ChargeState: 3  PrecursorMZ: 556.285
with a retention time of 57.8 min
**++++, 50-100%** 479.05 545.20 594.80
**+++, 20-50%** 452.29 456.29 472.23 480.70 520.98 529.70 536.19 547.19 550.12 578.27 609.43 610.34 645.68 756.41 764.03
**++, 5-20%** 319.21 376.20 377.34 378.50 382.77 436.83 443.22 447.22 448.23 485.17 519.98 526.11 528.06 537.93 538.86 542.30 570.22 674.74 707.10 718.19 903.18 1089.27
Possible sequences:
1. (+229.16)-VIGAGEFGEVC(+57.02)SGR - very high, 99%
Elemental formula: C68[13C]4H116N19[15N]O23S
Monoisotopic mass: 1665.8347 Da
Backbone bonds with an ion: 9 of 13
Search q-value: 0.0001
Residues the ladder does not order: V1-A4, G13-R14
Peak identities:
mz,ion
319.21,y3
479.05,y4
578.27,y5
707.10,y6
382.77,y7++
456.29,y8++
520.98,y9++
570.22,b4
756.41,b6
452.29,b7++
480.70,b8++
1089.27,b9
545.20,b9++
594.80,b10++
674.74,b11++
718.19,b12++
447.22,y8-H2O++
609.43,b5-H2O
443.22,b7-H2O++
536.19,b9-H2O++
542.30,a4

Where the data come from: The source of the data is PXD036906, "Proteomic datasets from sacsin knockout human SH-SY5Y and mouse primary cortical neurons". In terms of species, the sample is from Mus musculus. The enzyme used for digestion was trypsin. Fragmentation technique: CID. Fragment masses are of low resolution, good to about 0.5 m/z.